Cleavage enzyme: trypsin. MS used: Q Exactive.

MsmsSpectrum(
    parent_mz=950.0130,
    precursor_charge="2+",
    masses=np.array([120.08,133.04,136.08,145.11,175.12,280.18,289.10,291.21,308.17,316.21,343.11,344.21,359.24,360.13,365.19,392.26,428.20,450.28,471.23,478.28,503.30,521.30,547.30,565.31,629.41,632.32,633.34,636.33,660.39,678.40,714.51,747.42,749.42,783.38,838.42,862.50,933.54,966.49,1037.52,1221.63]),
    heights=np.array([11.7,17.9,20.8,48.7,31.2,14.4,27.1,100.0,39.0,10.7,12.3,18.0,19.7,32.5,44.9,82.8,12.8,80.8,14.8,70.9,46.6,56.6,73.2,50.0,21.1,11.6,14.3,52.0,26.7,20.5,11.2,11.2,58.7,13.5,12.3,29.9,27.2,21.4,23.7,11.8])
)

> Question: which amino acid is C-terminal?
Residue: lysine (K).

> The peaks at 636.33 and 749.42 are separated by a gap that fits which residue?
Spacing 113.09 -> leucine or isoleucine (L/I), residue mass 113.08.

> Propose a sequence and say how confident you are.
[+144.1021]-YGISLC[+57.0215]QAILDETK[+144.1021]
P(correct): 0.99

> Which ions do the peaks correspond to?
133.04 [imm(C(cam))], 136.08 [imm(Y)], 145.11 [intact tag], 280.18 [a1], 289.10 [int. C[+57.0215]Q], 291.21 [y1], 308.17 [b1], 360.13 [int. C[+57.0215]QA], 365.19 [b2], 392.26 [y2], 450.28 [a3], 478.28 [b3], 503.30 [y3-H2O], 521.30 [y3], 547.30 [b4-H2O], 565.31 [b4], 636.33 [y4], 660.39 [b5-H2O], 678.40 [b5], 749.42 [y5], 838.42 [b6], 862.50 [y6], 933.54 [y7], 966.49 [b7], 1037.52 [b8], 1221.63 [y9]

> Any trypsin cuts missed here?
No.

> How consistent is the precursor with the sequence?
Calculated m/z: 950.0104; error: +2.7 ppm.